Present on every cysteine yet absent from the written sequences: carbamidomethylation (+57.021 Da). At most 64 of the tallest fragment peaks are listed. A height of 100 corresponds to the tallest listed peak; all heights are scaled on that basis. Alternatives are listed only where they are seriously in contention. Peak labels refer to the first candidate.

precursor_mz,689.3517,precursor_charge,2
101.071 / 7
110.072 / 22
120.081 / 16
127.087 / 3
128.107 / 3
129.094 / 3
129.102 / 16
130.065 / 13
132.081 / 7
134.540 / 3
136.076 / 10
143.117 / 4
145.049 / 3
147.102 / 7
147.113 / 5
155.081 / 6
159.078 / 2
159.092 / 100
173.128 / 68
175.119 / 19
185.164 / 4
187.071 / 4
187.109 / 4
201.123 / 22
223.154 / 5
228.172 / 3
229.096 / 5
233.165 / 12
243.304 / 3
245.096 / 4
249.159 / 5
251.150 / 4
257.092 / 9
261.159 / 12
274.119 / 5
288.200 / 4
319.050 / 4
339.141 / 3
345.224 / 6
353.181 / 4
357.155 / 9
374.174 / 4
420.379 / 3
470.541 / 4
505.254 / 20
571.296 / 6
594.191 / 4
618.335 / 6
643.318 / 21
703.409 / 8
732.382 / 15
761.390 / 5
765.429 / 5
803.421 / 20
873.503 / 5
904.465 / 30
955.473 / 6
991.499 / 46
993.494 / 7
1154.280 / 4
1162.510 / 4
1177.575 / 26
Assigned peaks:
  175.119 y1 +R
  288.200 y2 +I
  345.224 y3 +G
  505.254 y4 +C
  618.335 y5 +I
  732.382 y6 +N
  803.421 y7 +A
  904.465 y8 +T
  991.499 y9 +S
  1177.575 y10 +W
  201.123 b2 +TV
  173.128 a2
  274.119 internal WS
  159.092 W immonium
Peptide call: TVWSTANICGIR
Match confidence: 0.99
Mods: only the fixed ones | Chemical formula: C59H96N18O18S | Precursor error: +1.3 ppm | Matched intensity: 56% | Bonds covered: 10 of 11 | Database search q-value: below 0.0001 | Taxon: Chlamydomonas reinhardtii | Order not shown by the fragments: T1-V2

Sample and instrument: Organism(s): Chlamydomonas reinhardtii. Digestion was done with trypsin. Recorded with HCD fragmentation (instrument: Q Exactive HF).